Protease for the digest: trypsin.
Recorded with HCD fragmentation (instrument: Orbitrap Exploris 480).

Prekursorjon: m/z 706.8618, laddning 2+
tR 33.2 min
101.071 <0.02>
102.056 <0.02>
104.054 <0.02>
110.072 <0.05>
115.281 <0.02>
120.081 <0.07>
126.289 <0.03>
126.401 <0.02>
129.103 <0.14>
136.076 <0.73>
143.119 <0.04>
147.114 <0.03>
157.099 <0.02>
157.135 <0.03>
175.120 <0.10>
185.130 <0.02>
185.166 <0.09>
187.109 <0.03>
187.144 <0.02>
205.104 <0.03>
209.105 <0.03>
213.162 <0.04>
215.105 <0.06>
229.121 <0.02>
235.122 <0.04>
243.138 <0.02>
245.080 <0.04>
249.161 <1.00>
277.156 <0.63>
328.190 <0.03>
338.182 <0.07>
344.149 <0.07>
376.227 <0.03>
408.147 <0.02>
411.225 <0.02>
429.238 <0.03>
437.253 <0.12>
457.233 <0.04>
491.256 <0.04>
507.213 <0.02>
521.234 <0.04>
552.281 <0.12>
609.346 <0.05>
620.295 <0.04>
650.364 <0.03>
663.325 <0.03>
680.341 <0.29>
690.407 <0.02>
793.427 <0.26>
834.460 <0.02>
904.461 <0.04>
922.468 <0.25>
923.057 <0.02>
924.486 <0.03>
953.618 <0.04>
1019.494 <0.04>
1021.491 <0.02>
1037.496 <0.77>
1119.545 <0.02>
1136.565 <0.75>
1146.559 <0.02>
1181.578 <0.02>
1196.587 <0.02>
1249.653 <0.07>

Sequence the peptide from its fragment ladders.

The neutral mass calculated from the precursor m/z 706.8618 and charge 2+ is 1411.709 Da.

y-ion series, C-terminus onward, starting at 19.018 (water plus a proton):
y1 175.120: +156.102 = R
y2 338.182: +163.062 = Y
y3 437.253: +99.071 = V
y4 552.281: +115.028 = D
y5 680.341: +128.060 = Q
y6 793.427: +113.086 = L/I
y7 922.468: +129.041 = E
y8 1037.496: +115.028 = D
y9 1136.565: +99.069 = V
y10 1249.653: +113.088 = L/I
Subtracting the last y ion from MH+: 163.06 = Y

b ladder, starting at 1.007 for a proton, read from the N-terminus:
b2 277.156: +276.149 = a gap that may be L/I + Y (this step gives no order)
b3 376.227: +99.071 = V
b4 491.256: +115.029 = D
b5 620.295: +129.039 = E

Matched peptide: YLVDEIQDVYR. Calculated mass: 1411.698 Da. Telling L from I takes more than these masses.

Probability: 99%
Labelled peaks: 101.071 imm(Q), 102.056 imm(E), 136.076 imm(Y), 175.120 y1, 185.166 internal LV-CO, 187.109 internal VD-CO, 213.162 internal LV, 215.105 internal VD, 243.138 internal EI, 245.080 internal DE, 249.161 a2, 277.156 b2, 328.190 internal LVD, 338.182 y2, 344.149 internal VDE, 376.227 b3, 437.253 y3, 457.233 internal LVDE, 491.256 b4, 552.281 y4, 620.295 b5, 680.341 y5, 793.427 y6, 904.461 y7-H2O, 922.468 y7, 1019.494 y8-H2O, 1037.496 y8, 1119.545 y9-NH3, 1136.565 y9, 1249.653 y10